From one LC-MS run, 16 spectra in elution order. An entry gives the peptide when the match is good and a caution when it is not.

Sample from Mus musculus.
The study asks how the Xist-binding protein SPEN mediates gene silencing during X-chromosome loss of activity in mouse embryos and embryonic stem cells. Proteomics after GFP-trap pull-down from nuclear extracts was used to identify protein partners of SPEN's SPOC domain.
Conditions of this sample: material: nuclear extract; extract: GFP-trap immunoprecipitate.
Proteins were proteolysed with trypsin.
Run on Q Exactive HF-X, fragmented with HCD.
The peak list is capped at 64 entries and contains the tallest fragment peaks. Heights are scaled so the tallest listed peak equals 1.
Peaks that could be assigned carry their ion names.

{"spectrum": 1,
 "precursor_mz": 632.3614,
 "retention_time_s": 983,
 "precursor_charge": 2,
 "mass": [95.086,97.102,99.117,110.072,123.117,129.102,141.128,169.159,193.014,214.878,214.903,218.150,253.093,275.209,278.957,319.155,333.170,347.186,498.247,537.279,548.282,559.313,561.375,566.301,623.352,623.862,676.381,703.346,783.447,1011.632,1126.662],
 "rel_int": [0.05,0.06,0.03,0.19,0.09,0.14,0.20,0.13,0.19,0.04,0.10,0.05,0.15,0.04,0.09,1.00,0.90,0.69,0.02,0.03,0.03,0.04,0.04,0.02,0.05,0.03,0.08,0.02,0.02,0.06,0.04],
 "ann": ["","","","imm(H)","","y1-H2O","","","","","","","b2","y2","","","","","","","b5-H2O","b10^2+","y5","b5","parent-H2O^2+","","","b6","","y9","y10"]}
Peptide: HDSLLHGTKKK (0.90)
Elemental formula: C55H94N18O16
Theoretical neutral mass: 1262.7095 Da
Precursor mass error: -1.0 ppm
Explained intensity: 18%
Protein's organism: Mus musculus

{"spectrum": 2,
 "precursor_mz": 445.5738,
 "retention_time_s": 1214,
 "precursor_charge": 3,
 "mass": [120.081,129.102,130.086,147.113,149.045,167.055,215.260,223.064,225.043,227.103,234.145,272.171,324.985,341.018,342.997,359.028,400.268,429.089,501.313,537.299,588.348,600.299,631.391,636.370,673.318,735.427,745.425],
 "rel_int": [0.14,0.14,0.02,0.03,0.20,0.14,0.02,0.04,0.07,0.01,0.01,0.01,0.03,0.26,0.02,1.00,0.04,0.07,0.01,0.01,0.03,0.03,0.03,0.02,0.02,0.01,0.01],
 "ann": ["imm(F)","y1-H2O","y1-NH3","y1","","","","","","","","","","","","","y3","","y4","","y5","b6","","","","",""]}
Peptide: KPEASSFSTPRK (0.90)
Elemental formula: C58H95N17O19
Theoretical neutral mass: 1333.6990 Da
Precursor mass error: +0.4 ppm
Explained intensity: 18%
Protein's organism: Mus musculus

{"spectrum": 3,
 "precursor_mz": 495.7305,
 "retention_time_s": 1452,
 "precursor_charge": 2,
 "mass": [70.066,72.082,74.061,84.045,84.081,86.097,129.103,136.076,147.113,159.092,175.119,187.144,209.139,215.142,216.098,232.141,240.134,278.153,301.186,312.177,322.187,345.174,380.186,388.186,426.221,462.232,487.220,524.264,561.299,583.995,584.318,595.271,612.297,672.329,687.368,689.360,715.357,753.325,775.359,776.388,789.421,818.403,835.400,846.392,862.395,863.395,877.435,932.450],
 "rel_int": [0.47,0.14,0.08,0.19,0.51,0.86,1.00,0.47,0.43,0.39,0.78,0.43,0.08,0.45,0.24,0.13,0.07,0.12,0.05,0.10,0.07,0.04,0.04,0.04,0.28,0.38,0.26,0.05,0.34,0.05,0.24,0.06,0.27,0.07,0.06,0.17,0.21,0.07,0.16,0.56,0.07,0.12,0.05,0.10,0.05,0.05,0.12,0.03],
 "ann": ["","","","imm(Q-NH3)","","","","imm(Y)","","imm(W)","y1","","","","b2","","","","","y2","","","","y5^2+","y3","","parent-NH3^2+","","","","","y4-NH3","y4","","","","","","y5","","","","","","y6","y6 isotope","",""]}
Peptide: QSYWNHR (0.99)
Elemental formula: C44H59N15O12
Theoretical neutral mass: 989.4468 Da
Precursor mass error: -0.3 ppm
Explained intensity: 30%
Protein's organism: Mus musculus

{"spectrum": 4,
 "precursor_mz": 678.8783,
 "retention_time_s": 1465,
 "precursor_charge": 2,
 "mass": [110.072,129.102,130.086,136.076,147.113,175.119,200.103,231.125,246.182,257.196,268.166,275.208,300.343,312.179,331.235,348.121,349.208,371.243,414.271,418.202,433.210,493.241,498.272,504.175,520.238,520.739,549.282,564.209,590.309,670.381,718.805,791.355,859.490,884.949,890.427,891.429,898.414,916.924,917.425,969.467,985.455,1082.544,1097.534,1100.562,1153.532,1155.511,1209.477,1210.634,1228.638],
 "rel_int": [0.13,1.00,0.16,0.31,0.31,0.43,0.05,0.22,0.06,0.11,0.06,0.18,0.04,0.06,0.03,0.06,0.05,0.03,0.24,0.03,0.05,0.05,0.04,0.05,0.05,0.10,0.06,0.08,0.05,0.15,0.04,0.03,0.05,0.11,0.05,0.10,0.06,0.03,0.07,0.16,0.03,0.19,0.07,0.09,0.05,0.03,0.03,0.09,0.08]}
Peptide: unassigned

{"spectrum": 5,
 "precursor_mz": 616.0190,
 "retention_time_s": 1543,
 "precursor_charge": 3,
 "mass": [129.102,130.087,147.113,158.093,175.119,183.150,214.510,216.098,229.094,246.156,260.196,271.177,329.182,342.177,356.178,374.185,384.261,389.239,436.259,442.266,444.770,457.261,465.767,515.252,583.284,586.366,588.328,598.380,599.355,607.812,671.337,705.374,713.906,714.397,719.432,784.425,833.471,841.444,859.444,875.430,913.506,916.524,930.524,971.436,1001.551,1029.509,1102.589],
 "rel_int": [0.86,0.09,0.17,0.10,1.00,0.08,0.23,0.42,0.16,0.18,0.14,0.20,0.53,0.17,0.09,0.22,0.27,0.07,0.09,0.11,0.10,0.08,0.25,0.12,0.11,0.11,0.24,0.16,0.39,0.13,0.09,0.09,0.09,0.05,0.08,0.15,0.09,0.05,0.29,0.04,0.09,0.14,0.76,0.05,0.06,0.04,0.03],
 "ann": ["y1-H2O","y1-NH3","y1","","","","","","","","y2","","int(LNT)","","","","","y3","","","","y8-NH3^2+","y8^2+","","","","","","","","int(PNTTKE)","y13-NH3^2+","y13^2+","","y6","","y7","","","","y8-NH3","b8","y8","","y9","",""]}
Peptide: KYKPLNTAPNTTKEIK (0.99)
Elemental formula: C83H140N22O25
Theoretical neutral mass: 1845.0360 Da
Precursor mass error: -0.4 ppm
Explained intensity: 41%
Protein's organism: Mus musculus

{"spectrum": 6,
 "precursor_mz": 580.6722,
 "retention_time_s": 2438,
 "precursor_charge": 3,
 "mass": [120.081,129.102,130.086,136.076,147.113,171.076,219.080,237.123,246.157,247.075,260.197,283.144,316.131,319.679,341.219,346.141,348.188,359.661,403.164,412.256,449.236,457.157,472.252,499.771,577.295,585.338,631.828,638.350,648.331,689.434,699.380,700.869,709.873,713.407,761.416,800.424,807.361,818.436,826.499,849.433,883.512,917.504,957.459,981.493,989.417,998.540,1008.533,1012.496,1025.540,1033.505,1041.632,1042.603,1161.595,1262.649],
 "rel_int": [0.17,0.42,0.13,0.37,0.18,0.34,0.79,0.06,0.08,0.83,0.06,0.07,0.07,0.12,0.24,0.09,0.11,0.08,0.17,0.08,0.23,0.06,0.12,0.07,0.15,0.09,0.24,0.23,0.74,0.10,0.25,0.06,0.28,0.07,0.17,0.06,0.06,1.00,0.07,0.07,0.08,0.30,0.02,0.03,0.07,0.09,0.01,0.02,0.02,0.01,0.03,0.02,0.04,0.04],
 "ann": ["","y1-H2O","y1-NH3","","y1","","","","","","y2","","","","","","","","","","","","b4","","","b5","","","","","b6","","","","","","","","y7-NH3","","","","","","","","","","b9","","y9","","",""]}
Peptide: RSVELNPTQKDLVLK (0.90)
Elemental formula: C76H134N22O24
Theoretical neutral mass: 1738.9941 Da
Precursor mass error: +0.4 ppm
Explained intensity: 14%
Protein's organism: Mus musculus
Likely co-fragmented peptide: FKQEPEDDLPEAPPK (3+, m/z 580.62): 341.219 y3 | 412.256 y4 | 638.350 y6 | 981.493 y9 | 989.417 b8

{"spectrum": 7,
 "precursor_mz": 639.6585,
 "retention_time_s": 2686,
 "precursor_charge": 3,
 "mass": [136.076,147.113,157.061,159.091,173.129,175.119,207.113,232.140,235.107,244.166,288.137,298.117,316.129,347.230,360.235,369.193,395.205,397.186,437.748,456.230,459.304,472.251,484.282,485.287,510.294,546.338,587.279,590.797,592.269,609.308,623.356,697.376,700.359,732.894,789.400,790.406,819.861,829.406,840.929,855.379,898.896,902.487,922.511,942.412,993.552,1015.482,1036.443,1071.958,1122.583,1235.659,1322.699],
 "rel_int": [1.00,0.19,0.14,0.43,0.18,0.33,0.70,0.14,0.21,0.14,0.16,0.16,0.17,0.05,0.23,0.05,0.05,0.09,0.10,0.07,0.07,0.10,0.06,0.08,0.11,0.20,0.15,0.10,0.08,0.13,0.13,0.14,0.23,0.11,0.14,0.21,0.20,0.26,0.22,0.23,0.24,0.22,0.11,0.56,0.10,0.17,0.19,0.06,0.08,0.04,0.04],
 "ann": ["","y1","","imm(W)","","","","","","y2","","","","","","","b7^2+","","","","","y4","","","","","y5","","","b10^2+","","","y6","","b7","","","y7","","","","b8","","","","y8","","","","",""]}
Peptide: RKGFNEGLWEIDNNPK (0.99)
Elemental formula: C85H129N25O26
Theoretical neutral mass: 1915.9541 Da
Precursor mass error: -0.2 ppm
Explained intensity: 24%
Protein's organism: Mus musculus

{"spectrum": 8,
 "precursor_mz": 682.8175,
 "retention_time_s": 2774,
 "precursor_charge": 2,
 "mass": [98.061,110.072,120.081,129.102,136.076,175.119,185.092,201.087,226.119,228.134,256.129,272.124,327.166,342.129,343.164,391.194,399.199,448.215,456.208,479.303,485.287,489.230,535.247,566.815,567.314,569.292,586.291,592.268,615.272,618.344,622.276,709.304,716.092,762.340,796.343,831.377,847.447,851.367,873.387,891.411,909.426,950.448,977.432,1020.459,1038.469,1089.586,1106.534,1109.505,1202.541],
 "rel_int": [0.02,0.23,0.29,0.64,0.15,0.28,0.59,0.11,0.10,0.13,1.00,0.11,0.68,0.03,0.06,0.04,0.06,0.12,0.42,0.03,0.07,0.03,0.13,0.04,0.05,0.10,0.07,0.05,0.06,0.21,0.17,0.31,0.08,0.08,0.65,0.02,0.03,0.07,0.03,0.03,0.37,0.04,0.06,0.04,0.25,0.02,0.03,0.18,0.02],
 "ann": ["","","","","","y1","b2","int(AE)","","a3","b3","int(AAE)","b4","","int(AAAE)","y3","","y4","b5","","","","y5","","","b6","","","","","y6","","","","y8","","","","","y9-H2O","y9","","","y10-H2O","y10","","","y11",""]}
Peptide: (ac)-AAAAELSSSSGSER (0.99)
Elemental formula: C53H89N17O25
Theoretical neutral mass: 1363.6216 Da
Precursor mass error: -0.8 ppm
Explained intensity: 65%
Protein's organism: Mus musculus

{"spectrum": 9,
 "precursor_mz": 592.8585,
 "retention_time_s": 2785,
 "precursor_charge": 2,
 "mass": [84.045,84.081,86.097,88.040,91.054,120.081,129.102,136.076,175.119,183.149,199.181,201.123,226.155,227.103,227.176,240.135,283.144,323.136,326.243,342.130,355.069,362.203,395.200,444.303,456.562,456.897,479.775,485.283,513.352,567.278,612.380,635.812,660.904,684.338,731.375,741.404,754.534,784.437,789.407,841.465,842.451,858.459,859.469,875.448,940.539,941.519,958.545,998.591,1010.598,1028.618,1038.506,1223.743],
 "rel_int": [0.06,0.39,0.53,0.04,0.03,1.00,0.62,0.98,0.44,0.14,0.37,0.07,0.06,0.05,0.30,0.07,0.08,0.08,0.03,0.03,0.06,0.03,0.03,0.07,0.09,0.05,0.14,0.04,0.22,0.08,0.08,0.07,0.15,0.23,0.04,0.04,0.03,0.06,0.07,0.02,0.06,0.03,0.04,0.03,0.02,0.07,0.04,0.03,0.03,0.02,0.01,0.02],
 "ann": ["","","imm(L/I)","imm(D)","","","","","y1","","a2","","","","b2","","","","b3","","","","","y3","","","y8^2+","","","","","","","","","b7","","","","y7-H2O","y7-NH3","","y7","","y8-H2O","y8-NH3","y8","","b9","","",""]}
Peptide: LIVSVNDLRR (0.90)
Elemental formula: C51H93N17O15
Theoretical neutral mass: 1183.7037 Da
Precursor mass error: -1.1 ppm
Explained intensity: 30%
Protein's organism: Mus musculus

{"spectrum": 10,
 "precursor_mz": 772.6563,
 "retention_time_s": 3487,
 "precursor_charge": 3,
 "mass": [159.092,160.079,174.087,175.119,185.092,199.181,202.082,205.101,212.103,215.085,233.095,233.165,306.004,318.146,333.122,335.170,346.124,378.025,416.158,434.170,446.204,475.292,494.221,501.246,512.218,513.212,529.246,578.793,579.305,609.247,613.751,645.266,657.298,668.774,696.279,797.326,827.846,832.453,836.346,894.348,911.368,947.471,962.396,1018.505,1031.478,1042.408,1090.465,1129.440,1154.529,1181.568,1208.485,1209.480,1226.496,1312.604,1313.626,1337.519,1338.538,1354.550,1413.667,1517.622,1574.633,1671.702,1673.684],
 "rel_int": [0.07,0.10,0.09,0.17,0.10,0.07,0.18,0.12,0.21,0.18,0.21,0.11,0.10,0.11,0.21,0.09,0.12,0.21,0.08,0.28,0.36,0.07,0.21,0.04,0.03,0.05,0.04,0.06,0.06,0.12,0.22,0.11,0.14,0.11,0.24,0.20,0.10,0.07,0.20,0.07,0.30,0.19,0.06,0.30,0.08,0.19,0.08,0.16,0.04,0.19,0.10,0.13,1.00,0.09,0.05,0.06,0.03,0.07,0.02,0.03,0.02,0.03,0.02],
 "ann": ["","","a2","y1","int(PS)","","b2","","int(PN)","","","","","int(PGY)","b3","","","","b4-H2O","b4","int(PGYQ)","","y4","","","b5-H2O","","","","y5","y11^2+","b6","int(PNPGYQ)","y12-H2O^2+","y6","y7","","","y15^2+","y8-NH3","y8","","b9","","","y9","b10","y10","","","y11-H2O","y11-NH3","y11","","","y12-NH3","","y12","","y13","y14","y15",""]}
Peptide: NSMTPNPGYQPSMNTSDMMGR (0.99)
Elemental formula: C92H146N28O34S4
Theoretical neutral mass: 2314.9439 Da
Precursor mass error: +1.4 ppm
Explained intensity: 67%
Protein's organism: Mus musculus
Likely co-fragmented peptide: MTMYADEVESQLK (2+, m/z 772.85): 233.095 b2 | 947.471 y8 | 1018.505 y9 | 1181.568 y10 | 1312.604 y11

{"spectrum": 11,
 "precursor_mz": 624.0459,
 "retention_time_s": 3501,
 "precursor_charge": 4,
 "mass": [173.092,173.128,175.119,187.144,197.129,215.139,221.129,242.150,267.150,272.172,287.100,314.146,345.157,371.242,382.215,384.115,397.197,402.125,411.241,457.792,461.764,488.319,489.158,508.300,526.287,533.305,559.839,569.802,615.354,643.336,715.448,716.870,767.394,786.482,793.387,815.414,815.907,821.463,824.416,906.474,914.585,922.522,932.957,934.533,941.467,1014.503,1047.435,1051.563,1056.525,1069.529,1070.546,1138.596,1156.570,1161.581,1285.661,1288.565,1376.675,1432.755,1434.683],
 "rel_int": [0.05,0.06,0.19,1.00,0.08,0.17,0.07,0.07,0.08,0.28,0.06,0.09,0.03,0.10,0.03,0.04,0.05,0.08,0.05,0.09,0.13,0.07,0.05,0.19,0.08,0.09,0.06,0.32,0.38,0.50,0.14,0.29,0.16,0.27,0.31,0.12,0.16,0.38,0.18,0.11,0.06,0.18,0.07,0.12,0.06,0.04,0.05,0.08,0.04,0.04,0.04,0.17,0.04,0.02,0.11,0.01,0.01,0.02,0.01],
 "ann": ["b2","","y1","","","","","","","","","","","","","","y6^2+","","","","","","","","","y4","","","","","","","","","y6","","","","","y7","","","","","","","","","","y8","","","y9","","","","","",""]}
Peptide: ATQLEQMKEDYSYIMETKER (0.90)
Elemental formula: C106H169N27O38S2
Theoretical neutral mass: 2492.1563 Da
Precursor mass error: -0.7 ppm
Explained intensity: 11%
Protein's organism: Mus musculus

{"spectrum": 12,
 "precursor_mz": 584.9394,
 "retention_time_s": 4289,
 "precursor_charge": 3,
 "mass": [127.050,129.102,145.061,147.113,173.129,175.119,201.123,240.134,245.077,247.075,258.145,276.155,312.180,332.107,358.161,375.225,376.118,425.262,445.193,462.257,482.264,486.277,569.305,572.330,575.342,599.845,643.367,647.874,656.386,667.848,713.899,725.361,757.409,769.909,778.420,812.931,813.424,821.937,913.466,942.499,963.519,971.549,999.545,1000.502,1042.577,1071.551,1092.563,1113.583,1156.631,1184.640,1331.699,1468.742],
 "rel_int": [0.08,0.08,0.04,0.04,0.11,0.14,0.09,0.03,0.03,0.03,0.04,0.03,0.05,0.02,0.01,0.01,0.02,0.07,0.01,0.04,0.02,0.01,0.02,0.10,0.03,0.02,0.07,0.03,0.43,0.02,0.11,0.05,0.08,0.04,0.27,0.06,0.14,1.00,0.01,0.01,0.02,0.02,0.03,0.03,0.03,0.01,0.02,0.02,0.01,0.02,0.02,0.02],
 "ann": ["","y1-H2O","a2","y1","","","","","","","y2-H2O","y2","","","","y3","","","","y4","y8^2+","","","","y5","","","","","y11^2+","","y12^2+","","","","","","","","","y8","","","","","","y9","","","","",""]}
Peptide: GDMDELEKEMLSVEK (0.90)
Elemental formula: C72H121N17O29S2
Theoretical neutral mass: 1751.7958 Da
Precursor mass error: +0.4 ppm
Explained intensity: 12%
Protein's organism: Mus musculus

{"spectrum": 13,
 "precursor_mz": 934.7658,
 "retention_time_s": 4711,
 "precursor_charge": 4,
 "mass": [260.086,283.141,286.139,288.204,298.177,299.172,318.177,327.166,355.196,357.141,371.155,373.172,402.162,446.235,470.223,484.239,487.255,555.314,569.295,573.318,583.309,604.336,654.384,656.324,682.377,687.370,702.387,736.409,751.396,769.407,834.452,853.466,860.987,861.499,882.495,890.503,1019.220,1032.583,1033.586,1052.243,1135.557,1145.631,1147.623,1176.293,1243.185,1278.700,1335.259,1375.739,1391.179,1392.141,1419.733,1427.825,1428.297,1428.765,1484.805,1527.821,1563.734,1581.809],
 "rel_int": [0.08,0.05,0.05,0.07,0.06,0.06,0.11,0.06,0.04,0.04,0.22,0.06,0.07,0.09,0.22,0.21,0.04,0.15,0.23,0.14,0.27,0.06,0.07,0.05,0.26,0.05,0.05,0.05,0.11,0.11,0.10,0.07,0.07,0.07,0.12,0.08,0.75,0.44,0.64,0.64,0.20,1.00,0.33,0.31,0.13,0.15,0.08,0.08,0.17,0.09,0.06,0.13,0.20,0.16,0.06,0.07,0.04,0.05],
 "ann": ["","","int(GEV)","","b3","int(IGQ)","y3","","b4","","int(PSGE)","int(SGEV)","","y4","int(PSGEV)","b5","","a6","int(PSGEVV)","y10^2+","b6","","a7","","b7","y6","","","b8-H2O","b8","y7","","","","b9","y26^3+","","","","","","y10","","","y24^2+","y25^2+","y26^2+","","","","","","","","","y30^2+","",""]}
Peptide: LPSGEVVSIGQLASLAQRPVTSAGGSKPLTFQIQGNK (0.90)
Elemental formula: C164H275N47O52
Theoretical neutral mass: 3735.0319 Da
Precursor mass error: +0.6 ppm
Explained intensity: 45%
Protein's organism: Mus musculus

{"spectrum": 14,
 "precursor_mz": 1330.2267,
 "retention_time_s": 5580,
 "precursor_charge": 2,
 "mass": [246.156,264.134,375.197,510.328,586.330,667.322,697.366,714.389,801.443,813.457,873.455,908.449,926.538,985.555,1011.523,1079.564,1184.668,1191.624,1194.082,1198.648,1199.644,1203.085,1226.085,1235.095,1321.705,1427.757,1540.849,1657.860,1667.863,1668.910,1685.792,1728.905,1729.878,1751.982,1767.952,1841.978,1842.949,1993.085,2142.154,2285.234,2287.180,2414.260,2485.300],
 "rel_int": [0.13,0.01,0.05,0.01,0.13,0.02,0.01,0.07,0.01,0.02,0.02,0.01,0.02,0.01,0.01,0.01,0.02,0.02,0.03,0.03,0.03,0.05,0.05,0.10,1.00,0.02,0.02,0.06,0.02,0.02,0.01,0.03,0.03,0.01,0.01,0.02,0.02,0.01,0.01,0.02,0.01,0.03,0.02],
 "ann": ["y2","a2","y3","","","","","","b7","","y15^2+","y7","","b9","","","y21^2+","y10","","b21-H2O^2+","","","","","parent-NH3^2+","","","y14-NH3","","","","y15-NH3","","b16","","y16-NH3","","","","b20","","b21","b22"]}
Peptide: QYPISLVLAPTRELAVQIYEEAR (0.90)
Elemental formula: C121H195N31O36
Theoretical neutral mass: 2658.4381 Da
Precursor mass error: +0.3 ppm
Explained intensity: 66%

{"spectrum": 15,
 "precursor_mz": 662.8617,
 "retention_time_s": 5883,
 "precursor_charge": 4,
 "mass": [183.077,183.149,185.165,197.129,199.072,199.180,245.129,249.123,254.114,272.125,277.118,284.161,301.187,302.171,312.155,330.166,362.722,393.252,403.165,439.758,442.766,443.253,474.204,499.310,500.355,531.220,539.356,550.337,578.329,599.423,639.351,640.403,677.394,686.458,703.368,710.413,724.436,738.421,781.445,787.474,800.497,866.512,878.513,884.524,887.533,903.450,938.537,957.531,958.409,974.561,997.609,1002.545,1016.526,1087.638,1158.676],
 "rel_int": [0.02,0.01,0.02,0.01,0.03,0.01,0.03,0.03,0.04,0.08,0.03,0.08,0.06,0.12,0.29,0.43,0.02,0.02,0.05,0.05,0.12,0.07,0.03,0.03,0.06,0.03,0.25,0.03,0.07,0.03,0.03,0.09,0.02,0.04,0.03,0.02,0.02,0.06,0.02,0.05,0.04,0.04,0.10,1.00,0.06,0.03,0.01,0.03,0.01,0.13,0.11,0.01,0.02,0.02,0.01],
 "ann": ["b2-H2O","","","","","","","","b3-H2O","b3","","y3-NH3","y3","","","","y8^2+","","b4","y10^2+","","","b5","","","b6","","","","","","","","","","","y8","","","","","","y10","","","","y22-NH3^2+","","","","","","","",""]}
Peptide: (ac)-ASAMAGAGPAPGLPVAGGPVVPGPGVGIPGK (0.90)
Elemental formula: C119H194N32O34S
Theoretical neutral mass: 2647.4156 Da
Precursor mass error: +0.8 ppm
Explained intensity: 14%
Protein's organism: Mus musculus

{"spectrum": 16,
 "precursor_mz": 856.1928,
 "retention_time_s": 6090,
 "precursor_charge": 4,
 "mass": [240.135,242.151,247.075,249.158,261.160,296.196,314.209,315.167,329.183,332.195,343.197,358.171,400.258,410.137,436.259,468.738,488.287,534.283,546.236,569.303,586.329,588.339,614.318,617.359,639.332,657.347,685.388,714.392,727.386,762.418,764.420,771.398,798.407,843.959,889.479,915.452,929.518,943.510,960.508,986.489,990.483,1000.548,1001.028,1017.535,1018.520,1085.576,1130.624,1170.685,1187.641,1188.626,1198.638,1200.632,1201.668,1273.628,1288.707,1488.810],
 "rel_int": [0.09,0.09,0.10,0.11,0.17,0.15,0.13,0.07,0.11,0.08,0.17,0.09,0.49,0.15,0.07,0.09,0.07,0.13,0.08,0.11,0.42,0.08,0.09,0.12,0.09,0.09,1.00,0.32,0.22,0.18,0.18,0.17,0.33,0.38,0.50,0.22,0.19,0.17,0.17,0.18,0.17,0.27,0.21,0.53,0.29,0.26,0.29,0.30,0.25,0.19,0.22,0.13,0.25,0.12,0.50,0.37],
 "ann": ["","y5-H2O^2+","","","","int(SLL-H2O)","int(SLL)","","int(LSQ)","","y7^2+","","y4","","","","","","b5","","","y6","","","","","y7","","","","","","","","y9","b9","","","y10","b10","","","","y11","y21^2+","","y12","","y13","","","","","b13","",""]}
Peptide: GMPPYGQLAASSLLSQQYAASLGLGAGFPSTPVGK (0.90)
Elemental formula: C154H241N39O47S
Theoretical neutral mass: 3420.7388 Da
Precursor mass error: +1.0 ppm
Explained intensity: 40%
Protein's organism: Mus musculus